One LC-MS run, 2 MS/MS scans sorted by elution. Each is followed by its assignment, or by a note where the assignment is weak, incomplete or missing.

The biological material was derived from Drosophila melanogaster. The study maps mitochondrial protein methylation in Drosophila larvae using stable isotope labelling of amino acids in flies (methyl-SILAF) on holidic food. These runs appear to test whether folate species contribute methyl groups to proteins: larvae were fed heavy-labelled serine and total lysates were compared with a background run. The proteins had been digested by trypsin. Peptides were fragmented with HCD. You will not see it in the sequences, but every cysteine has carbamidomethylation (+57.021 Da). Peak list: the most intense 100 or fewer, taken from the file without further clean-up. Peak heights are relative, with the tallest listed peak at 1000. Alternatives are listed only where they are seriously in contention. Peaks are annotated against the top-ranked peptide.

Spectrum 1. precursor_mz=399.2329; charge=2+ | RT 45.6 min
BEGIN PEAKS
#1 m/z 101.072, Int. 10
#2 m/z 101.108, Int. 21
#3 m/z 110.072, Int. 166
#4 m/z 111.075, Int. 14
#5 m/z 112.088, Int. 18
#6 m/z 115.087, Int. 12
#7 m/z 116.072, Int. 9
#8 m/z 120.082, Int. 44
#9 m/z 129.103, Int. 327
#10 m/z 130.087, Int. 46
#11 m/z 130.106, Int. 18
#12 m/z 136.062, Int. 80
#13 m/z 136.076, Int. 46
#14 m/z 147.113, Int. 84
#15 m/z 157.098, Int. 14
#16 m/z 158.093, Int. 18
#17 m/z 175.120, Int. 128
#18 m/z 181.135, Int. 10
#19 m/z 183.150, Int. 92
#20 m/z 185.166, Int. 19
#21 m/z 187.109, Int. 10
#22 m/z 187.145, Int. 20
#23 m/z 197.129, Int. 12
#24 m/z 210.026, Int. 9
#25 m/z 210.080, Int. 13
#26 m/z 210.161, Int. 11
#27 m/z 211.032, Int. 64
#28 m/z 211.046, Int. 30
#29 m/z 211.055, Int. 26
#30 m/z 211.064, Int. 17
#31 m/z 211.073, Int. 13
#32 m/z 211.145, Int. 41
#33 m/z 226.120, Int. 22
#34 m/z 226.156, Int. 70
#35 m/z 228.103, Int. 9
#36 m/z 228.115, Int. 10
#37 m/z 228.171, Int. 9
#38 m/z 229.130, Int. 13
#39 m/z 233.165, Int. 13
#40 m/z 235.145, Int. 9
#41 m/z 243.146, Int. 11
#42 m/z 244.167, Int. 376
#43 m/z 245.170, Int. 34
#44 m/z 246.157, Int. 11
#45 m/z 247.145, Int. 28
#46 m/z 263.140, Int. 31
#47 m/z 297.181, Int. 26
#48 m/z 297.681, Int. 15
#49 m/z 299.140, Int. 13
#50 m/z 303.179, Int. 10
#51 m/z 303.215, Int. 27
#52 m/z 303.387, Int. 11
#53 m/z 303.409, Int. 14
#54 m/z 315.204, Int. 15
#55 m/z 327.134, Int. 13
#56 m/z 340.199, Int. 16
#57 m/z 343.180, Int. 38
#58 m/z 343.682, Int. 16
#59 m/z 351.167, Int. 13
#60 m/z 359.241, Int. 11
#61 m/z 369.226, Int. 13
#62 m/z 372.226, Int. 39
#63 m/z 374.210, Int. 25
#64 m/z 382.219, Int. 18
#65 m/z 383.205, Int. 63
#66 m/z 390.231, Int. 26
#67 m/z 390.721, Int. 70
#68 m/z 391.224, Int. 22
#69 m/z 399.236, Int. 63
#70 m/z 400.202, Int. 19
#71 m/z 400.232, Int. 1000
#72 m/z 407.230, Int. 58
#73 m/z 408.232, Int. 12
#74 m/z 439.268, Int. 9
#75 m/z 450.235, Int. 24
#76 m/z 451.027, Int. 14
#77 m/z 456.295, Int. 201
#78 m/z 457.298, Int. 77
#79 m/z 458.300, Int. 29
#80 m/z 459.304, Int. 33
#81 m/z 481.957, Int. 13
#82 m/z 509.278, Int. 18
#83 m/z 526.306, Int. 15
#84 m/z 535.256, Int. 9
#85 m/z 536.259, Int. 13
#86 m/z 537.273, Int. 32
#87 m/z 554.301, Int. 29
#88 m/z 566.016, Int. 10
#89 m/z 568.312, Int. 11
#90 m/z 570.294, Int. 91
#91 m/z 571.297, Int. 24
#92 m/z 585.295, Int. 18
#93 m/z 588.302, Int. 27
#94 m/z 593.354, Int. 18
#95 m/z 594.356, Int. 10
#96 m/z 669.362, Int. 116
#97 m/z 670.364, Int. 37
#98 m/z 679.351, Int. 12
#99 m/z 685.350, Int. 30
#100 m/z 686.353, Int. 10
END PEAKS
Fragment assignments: -
Possible identities: unassigned
Observed mass: 796.451 Da

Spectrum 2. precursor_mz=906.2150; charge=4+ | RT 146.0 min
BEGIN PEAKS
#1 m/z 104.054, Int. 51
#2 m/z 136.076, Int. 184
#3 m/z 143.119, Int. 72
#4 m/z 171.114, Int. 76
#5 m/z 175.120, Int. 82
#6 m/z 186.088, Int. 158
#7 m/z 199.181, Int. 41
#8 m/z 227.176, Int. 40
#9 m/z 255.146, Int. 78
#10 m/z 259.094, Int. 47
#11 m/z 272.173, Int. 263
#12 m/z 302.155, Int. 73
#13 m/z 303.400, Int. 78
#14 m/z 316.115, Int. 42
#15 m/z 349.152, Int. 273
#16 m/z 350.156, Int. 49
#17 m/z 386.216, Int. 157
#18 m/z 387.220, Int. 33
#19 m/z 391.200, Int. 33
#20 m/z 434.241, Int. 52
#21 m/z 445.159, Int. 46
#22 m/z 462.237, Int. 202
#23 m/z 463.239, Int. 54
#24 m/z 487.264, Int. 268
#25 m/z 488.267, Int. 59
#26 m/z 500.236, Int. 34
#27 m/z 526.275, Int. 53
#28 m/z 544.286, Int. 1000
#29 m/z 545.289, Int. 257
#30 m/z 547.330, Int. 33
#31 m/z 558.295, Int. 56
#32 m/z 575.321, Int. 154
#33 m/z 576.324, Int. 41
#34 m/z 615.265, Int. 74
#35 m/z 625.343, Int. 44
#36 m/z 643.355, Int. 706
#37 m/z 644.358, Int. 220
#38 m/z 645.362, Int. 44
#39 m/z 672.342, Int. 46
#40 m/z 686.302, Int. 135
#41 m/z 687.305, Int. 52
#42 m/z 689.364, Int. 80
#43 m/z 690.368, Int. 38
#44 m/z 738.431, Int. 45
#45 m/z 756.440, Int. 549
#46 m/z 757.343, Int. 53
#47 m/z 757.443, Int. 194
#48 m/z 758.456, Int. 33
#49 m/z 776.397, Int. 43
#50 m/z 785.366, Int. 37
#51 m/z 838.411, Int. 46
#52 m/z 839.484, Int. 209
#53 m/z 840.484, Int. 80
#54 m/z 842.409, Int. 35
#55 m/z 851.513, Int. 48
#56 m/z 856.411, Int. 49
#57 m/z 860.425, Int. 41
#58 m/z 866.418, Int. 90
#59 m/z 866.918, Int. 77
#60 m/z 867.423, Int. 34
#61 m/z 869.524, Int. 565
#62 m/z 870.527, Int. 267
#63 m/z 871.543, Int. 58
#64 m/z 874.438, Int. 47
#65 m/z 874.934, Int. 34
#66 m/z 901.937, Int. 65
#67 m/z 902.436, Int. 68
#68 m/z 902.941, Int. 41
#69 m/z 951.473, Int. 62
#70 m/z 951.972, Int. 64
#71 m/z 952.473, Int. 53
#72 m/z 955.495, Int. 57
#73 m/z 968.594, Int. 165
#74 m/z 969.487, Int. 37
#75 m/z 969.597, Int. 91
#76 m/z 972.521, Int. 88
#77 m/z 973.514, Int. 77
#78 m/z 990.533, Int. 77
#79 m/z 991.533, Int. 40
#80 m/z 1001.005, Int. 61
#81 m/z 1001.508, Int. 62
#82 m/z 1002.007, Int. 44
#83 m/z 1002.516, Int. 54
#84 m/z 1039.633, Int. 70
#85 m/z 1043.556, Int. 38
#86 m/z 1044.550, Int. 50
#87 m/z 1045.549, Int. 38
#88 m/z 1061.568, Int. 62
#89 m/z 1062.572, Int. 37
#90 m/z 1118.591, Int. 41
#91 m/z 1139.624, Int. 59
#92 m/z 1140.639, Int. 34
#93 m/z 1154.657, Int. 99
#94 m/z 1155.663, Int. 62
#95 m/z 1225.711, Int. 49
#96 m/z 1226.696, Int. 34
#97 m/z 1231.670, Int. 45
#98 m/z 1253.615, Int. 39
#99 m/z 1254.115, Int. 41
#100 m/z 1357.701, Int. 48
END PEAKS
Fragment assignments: -
Possible identities: not identified
Observed mass: 3620.831 Da
Some peaks fit a peptide that may have been co-isolated: ANYLLNSTIAGLEEADAVLLVGTNPR, 3+, precursor 905.49. Ions: y1+ = 175.120, b2+ = 186.088, y2+ = 272.173, b3+ = 349.152, y3+ = 386.216, b4+ = 462.237, y4+ = 487.264, y5+ = 544.286, b5+ = 575.321, y6+ = 643.355, b6+ = 689.364, y7+ = 756.440, b7+ = 776.397, y8+ = 869.524, y9+ = 968.594, b10+ = 1061.568, b11+ = 1118.591, y11+ = 1154.657, b12+ = 1231.670